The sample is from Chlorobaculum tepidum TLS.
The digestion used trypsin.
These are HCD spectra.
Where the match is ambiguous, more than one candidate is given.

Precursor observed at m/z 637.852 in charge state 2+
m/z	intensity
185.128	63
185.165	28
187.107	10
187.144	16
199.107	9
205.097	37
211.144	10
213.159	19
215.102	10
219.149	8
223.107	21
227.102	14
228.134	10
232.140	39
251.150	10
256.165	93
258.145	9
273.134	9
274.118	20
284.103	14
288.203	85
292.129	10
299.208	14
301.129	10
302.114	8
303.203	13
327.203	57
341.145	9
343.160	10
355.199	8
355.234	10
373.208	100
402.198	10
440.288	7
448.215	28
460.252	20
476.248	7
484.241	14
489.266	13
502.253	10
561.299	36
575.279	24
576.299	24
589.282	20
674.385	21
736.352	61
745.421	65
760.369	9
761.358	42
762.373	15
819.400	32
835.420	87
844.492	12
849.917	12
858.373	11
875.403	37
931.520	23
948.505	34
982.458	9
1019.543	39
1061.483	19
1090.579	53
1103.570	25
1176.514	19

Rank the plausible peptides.
AIAAIVFSEPEK [0.99]

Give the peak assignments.
- 373.208: y(3)
- 256.165: b(3)
- 835.420: y(7)
- 185.128: b(2)
- 736.352: y(6)
- 327.203: b(4)
- 1090.579: y(10)
- 1019.543: y(9)
- 948.505: y(8)
- 185.165: internal IV-CO
- 589.282: y(5)
- 213.159: internal IV
- 484.241: y(4)-H2O
- 299.208: a(4)
- 227.102: internal EP
- 355.234: internal AAIV
- 502.253: y(4)
- 258.145: y(2)-H2O
- 199.107: internal EP-CO
- 355.199: y(3)-H2O
- 440.288: b(5)
Further peaks fit a co-eluting peptide: GLGDSVALITDGR (2+), giving b(3) 228.134, y(2) 232.140, b(4) 343.160, y(4) 448.215, y(5) 561.299, y(6) 674.385, y(7) 745.421, y(8) 844.492, y(9) 931.520, y(11) 1103.570